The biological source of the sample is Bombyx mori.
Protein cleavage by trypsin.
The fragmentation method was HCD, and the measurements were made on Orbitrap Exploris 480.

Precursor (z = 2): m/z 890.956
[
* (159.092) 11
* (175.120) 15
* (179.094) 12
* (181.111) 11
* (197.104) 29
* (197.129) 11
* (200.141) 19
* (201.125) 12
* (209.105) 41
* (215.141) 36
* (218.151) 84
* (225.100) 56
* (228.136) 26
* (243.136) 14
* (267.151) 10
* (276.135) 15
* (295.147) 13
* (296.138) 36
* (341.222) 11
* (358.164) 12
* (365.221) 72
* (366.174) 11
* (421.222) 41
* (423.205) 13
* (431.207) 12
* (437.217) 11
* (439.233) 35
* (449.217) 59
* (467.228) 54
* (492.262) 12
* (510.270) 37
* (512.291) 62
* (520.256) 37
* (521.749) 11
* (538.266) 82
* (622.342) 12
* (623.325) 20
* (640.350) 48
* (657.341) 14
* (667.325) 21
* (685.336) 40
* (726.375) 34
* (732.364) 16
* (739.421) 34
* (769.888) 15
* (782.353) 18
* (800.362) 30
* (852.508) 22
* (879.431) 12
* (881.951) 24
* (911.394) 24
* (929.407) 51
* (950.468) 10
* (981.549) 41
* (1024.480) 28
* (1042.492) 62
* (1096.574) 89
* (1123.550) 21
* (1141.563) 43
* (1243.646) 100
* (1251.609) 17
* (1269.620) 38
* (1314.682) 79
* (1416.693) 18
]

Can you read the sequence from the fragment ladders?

For the precursor at m/z 890.956 in charge state 2+, the neutral mass is 1779.897 Da.

y fragments, read from the C-terminus, starting with one water and one proton (19.018):
y2 218.151: +199.133 = maybe A + K; order not shown
y3 365.221: +147.070 = F
y4 512.291: +147.070 = F
y5 640.350: +128.059 = Q
y6 739.421: +99.071 = V
y7 852.508: +113.087 = L/I
y8 981.549: +129.041 = E
y9 1096.574: +115.025 = possibly D
y10 1243.646: +147.072 = F
y11 1314.682: +71.036 = A
Mass difference, last y ion to MH+: 466.22 = a gap (residues unknown)

b series, read from the N-terminus, beginning at a proton (1.007):
b2 243.136: +242.129 = maybe E + L/I, or K + N; order not shown
b4 467.228: +224.092 = maybe H + S; order not shown
b5 538.266: +71.038 = A
b6 685.336: +147.070 = F
b7 800.362: +115.026 = possibly D
b8 929.407: +129.045 = E
b9 1042.492: +113.085 = L/I
b10 1141.563: +99.071 = V
b11 1269.620: +128.057 = Q
b12 1416.693: +147.073 = F
Going from the last b ion to the whole peptide (MH+ minus water): 346.20 = a gap (residues unknown)

What the steps support is (242.129 Da)(224.092 Da)AF(115.026 Da)ELVQFF(199.133 Da); they leave the rest open. L = Leu or Ile.

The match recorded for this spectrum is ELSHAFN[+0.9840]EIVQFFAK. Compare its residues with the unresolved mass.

EL weighs 242.127, for the gap of 242.129.
SH weighs 224.091, for the gap of 224.092.
N[+0.9840] weighs 115.027, for the gap of 115.026.
AK weighs 199.132, for the gap of 199.133.
Calculated mass 1779.883 Da; observed 1779.897 Da.

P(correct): 99%
Marked peaks: internal HA-CO (181.111) | internal SH-CO (197.104) | y2-H2O (200.141) | y2-NH3 (201.125) | internal HA (209.105) | a2 (215.141) | y2 (218.151) | internal SH (225.100) | internal VQ (228.136) | b2 (243.136) | internal FF-CO (267.151) | internal QF (276.135) | internal FF (295.147) | internal SHA (296.138) | internal IVQ (341.222) | internal N[+0.9840]EI (358.164) | y3 (365.221) | internal QFF (423.205) | a4 (439.233) | b4-H2O (449.217) | b4 (467.228) | a5 (510.270) | y4 (512.291) | b5-H2O (520.256) | b9(2+) (521.749) | b5 (538.266) | y5-NH3 (623.325) | y5 (640.350) | a6 (657.341) | b6-H2O (667.325) | b6 (685.336) | y12(2+) (726.375) | y6 (739.421) | y13(2+) (769.888) | b7-H2O (782.353) | b7 (800.362) | y7 (852.508) | precursor-H2O(2+) (881.951) | b8-H2O (911.394) | b8 (929.407) | y8 (981.549) | b9-H2O (1024.480) | b9 (1042.492) | y9 (1096.574) | b10-H2O (1123.550) | b10 (1141.563) | y10 (1243.646) | b11-H2O (1251.609) | b11 (1269.620) | y11 (1314.682) | b12 (1416.693)